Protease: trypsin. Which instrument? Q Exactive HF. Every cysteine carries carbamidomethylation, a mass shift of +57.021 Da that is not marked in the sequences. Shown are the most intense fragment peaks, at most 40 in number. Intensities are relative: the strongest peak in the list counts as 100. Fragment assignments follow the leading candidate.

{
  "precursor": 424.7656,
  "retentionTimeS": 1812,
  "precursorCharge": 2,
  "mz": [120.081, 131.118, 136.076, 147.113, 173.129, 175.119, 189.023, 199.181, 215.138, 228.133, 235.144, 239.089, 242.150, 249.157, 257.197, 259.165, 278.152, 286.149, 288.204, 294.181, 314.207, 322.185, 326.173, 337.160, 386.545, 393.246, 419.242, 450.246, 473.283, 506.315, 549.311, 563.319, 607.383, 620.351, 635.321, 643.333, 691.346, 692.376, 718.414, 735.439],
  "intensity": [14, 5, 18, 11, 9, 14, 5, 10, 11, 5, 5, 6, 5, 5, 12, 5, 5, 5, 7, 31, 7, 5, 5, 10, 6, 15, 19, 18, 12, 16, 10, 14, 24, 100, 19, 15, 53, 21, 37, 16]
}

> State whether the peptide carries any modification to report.
No.

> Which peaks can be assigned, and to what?
m/z 147.113: y(1)
m/z 294.181: y(2)
m/z 393.246: y(3)
m/z 607.383: y(5)
m/z 735.439: y(6)
m/z 242.150: b(2)
m/z 718.414: y(6)-NH3
m/z 326.173: b(3)-NH3
m/z 314.207: int(TLV)
m/z 120.081: imm F

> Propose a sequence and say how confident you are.
- LQTLVFK [near certain, 99%]

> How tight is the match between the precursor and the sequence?
Referenced to the computed m/z of 424.7656, the error is -0.1 ppm.

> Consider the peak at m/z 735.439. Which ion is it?
m/z 735.439 is y(6): the last 6 residues (QTLVFK), charge 1+.